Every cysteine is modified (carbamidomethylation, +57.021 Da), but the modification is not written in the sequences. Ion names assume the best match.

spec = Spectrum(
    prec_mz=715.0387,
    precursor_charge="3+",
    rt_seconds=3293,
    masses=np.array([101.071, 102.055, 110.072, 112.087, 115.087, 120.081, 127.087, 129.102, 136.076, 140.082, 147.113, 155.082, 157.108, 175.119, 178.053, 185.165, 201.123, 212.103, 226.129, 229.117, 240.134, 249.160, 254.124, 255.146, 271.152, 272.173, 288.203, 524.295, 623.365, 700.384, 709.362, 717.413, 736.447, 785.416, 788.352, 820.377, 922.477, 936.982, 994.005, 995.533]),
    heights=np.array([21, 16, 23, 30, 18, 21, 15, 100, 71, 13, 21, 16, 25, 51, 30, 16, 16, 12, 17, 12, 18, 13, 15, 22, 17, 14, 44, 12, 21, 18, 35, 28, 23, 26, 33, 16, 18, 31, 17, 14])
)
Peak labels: 175.119 y1 +R | 272.173 y2 +P | 788.352 y6 | 936.982 y16²⁺ | 994.005 y17²⁺ +N | 271.152 b2 +RN | 524.295 b5 +PGV | 623.365 b6 +V | 736.447 b7 +I | 157.108 y1-H2O | 255.146 y2-NH3 | 254.124 b2-NH3 | 709.362 precursor-NH3³⁺ | 112.087 imm R-NH3 | 136.076 imm Y
Best candidate: RNPGVVIYVNSRPCCVPR, fairly confident, 90%
Modifications: only the fixed ones; Calculated mass: 2142.0939 Da; Share of listed intensity explained: 43%; Bond coverage: 8 of 17; Organism: Homo sapiens; Measured neutral mass: 2142.094 Da; Order taken from the database: P3-V5, Y8-R12, P13-V16

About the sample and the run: The origin of the sample is Homo sapiens. The digest was prepared with trypsin. Method used for fragmentation: HCD.